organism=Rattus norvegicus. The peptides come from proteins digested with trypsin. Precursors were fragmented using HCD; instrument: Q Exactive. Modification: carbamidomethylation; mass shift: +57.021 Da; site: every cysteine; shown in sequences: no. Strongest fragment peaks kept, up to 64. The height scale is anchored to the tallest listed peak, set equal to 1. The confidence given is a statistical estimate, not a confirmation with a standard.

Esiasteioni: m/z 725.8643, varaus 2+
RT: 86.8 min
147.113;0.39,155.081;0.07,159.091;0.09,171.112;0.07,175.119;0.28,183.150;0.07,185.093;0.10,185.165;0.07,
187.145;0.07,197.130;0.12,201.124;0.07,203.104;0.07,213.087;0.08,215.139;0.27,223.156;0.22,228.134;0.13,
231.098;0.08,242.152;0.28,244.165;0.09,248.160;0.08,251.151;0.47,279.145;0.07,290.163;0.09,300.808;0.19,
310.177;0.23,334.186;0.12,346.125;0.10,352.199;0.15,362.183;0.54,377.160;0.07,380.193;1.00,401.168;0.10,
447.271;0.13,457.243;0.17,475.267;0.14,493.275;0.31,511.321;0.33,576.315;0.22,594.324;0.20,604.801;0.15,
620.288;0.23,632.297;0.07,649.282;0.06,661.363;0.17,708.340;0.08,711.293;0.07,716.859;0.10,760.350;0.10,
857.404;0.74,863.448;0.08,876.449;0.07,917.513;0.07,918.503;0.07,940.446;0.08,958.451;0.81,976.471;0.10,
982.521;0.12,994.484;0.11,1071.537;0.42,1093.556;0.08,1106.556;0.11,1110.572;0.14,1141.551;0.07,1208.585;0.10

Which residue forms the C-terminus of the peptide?
Lysine, K.

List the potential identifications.
EIHLTPSTDFYK
Probability: 99%
Not ruled out: none in contention

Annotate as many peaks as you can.
147.113: y1 +K | 310.177: y2 +Y | 457.243: y3 +F | 760.350: y6 +STD | 857.404: y7 +P | 958.451: y8 +T | 1071.537: y9 +L | 1208.585: y10 +H | 604.801: y10++ | 380.193: b3 +EIH | 493.275: b4 +L | 594.324: b5 +T | 994.484: b9 | 1141.551: b10 +F | 940.446: y8-H2O | 362.183: b3-H2O | 475.267: b4-H2O | 576.315: b5-H2O | 976.471: b9-H2O | 215.139: a2 | 352.199: a3 | 716.859: prec-H2O++ | 185.093: internal PS | 223.156: internal IH-CO | 251.151: internal IH | 401.168: internal PSTD | 711.293: internal PSTDFY
Looks chimeric with: AGIVQEDVQPPGLK, 2+, precursor 725.90. Ions: 242.152: b3 | 511.321: y5 | 982.521: y9 | 1110.572: y10